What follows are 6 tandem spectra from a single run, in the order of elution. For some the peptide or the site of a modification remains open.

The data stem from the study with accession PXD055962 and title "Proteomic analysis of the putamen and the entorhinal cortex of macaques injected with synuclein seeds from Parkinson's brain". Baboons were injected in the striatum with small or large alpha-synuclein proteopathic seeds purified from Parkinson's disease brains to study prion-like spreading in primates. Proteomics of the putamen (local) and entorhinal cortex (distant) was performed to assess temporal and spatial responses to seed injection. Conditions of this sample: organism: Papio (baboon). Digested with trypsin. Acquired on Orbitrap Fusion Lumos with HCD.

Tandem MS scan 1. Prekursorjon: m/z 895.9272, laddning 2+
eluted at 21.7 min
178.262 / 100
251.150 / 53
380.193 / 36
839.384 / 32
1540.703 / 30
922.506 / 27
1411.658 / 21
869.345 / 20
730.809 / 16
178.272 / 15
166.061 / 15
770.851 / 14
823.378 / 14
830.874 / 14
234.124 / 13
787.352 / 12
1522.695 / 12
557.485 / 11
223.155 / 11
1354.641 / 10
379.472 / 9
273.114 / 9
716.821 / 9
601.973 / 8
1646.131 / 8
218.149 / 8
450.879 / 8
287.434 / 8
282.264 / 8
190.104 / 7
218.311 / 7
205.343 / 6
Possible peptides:
1. IHEGC[+57.0215]E[+14.0157]EPATHNALAK [20%]
2. IHEGC[+57.0215]EE[+14.0157]PATHNALAK [20%]
These differ only in where the modification sits.
Neutral mass: 1789.840 Da
Assigned peaks, taking the likeliest candidate: 251.150 [b2], 380.193 [b3], 839.384 [y15^2], 1540.703 [y14], 922.506 [y9], 1411.658 [y13], 869.345 [b7], 730.809 [b13^2], 770.851 [y14^2], 830.874 [y15-NH3^2], 787.352 [b14^2], 1522.695 [y14-H2O], 223.155 [a2], 1354.641 [y12], 218.149 [y2]

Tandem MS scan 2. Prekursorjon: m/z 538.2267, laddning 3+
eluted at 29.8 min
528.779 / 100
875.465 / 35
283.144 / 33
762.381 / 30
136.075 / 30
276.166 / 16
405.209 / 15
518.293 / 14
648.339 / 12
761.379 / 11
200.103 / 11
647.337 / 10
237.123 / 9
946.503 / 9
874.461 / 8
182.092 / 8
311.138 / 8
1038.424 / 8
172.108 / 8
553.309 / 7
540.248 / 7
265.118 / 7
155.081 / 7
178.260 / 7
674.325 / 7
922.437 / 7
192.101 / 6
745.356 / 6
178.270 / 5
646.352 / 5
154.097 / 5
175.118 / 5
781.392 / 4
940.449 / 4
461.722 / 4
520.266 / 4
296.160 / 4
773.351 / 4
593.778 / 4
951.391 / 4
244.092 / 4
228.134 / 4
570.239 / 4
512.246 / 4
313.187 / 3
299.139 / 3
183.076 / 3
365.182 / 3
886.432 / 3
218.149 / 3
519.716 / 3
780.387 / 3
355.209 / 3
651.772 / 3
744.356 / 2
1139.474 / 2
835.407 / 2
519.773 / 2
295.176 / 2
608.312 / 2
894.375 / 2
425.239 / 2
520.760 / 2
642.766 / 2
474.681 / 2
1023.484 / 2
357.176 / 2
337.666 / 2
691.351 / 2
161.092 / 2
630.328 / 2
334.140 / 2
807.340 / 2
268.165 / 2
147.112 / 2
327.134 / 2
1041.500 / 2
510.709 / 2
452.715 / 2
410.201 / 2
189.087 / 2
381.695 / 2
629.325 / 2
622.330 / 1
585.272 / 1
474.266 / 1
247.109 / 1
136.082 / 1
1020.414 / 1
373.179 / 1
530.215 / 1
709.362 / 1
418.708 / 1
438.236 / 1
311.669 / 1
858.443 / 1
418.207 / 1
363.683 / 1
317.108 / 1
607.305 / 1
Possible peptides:
1. FYYTSGSSS[+79.9663]PTHAK [95%]
Modifications: phosphorylation on S9
Formula: C69H98N17O26P
Precursor error: -1.5 ppm
Intensity explained: 21%
Backbone bonds with an ion: 10 of 13
Neutral mass: 1611.658 Da
Residues whose order the peaks leave open: F1-Y2, S8-S9, P10-T11
Assigned peaks: 283.144 [a2], 136.075 [immonium Y], 311.138 [b2], 1038.424 [y10], 553.309 [y5], 940.449 [y10-H3PO4], 951.391 [y9], 570.239 [y11^2], 218.149 [y2], 519.716 [y10^2], 355.209 [y3], 651.772 [y12^2], 1139.474 [y11], 894.375 [y8], 642.766 [y12-H2O^2], 807.340 [y7], 147.112 [y1], 1041.500 [y11-H3PO4], 510.709 [y10-H2O^2], 622.330 [y6-H3PO4], 1020.414 [y10-H2O], 709.362 [y7-H3PO4], 311.669 [y6-H3PO4^2]

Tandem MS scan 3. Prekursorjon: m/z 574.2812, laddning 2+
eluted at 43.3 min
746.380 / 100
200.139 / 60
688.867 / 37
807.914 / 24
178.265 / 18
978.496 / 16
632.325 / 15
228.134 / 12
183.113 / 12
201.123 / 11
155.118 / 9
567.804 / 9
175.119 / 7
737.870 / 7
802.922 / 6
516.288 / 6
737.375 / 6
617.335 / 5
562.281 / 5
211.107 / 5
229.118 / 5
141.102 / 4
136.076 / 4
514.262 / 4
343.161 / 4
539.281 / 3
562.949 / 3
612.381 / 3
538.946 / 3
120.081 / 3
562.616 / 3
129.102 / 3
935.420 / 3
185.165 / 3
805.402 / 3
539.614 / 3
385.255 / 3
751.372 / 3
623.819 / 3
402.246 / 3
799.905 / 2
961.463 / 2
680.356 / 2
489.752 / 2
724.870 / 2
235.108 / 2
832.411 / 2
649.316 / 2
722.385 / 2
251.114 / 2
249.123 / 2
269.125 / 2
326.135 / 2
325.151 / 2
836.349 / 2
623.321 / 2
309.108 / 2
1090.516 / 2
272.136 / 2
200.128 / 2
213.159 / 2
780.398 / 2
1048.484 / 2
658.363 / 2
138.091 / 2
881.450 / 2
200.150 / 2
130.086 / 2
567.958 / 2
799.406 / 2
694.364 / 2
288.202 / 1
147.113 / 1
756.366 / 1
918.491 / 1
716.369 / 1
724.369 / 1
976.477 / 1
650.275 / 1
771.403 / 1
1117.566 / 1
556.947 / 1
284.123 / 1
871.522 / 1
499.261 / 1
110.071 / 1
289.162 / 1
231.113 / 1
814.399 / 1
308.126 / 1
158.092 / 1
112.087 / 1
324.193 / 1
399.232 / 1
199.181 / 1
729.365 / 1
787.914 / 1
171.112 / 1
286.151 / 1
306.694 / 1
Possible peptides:
1. VSEC[+71.0371]SWPIR [40%]
Neutral mass: 1146.548 Da
Assigned peaks: 175.119 [y1], 385.255 [y3], 832.411 [y6], 1048.484 [y8], 658.363 [y5], 288.202 [y2], 814.399 [y6-H2O], 158.092 [y1-NH3], 112.087 [immonium R-NH3]

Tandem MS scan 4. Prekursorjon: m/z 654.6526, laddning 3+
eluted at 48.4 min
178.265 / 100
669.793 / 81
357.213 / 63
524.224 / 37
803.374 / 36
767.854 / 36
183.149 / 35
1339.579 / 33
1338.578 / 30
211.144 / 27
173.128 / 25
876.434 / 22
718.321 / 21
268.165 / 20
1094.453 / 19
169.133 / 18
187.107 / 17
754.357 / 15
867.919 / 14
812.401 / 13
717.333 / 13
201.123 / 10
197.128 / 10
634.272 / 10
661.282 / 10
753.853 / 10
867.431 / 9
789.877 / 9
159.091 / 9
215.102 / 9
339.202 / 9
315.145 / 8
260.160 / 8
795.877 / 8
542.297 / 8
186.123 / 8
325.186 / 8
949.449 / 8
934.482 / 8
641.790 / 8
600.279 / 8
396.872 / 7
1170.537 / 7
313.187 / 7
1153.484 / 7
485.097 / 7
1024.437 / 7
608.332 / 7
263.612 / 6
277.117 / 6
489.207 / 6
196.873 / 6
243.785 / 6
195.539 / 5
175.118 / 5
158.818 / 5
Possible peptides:
1. WQNVHFHC[+71.0371]SGAPVAPLQ [70%]
Neutral mass: 1960.936 Da
Assigned peaks: 669.793 [b11^2], 357.213 [y3], 803.374 [b14^2], 767.854 [b13^2], 1339.579 [b11 iso1], 1338.578 [b11], 718.321 [b12^2], 268.165 [int(APV)], 634.272 [b10^2], 661.282 [b11-NH3^2], 159.091 [immonium W], 339.202 [y3-H2O], 315.145 [b2], 260.160 [y2], 325.186 [int(GAPV)], 949.449 [b7]

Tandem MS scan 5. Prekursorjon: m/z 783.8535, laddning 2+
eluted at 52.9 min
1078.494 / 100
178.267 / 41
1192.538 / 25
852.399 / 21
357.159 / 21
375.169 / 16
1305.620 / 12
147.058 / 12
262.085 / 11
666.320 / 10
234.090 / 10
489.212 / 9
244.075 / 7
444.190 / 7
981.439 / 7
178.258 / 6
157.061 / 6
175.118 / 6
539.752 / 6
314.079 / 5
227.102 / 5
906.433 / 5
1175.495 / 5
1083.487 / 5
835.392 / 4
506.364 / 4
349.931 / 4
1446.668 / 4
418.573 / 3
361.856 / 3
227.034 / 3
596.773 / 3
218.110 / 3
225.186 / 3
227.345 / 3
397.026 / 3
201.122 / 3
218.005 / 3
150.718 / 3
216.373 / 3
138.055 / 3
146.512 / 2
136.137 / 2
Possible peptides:
1. C[+71.0371]SLNPEWNETFR [70%]
Neutral mass: 1565.692 Da
Assigned peaks: 1078.494 [y8], 1192.538 [y9], 852.399 [y6], 357.159 [b3-H2O], 375.169 [b3], 1305.620 [y10], 147.058 [a1], 262.085 [b2], 666.320 [y5], 234.090 [a2], 489.212 [b4], 244.075 [b2-H2O], 981.439 [y7], 175.118 [y1], 539.752 [y8^2], 227.102 [int(PE)], 596.773 [y9^2], 201.122 [int(SL)]

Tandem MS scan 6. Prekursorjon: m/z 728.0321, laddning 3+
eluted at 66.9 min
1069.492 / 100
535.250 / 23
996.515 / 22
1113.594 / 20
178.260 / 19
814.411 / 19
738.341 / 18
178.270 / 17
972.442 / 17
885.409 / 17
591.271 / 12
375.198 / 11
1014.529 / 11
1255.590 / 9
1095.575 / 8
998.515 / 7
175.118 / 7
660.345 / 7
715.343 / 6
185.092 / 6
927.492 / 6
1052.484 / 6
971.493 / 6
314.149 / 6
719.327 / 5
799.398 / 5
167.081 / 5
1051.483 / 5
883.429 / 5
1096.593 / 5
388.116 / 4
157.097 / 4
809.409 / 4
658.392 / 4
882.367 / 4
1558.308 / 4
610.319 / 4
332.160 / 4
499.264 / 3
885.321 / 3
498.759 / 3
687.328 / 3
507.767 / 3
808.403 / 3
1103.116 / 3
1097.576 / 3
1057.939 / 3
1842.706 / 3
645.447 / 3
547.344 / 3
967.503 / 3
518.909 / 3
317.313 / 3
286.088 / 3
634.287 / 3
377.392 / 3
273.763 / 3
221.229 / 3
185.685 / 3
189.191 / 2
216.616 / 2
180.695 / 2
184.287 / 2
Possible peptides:
1. KPVTD[+14.0157]C[+57.0215]VISVPSFFTDAER [60%]
2. K[+14.0157]PVTDC[+57.0215]VISVPSFFTDAER [30%]
These differ only in where the modification sits.
Neutral mass: 2181.074 Da
Assigned peaks, taking the likeliest candidate: 1069.492 [y9], 535.250 [y9^2], 996.515 [b9-H2O], 1113.594 [b10], 814.411 [b7], 738.341 [y6], 972.442 [y8], 885.409 [y7], 591.271 [y5], 375.198 [y3], 1014.529 [b9], 1255.590 [y11], 1095.575 [b10-H2O], 175.118 [y1], 715.343 [b6], 185.092 [int(PS)], 927.492 [b8], 1052.484 [y9-H2O iso1], 314.149 [int(PSF-H2O)], 167.081 [int(PS-H2O)], 1051.483 [y9-H2O], 157.097 [int(PS-CO)], 332.160 [int(PSF)], 499.264 [b9-H2O^2 iso1], 498.759 [b9-H2O^2], 507.767 [b9^2]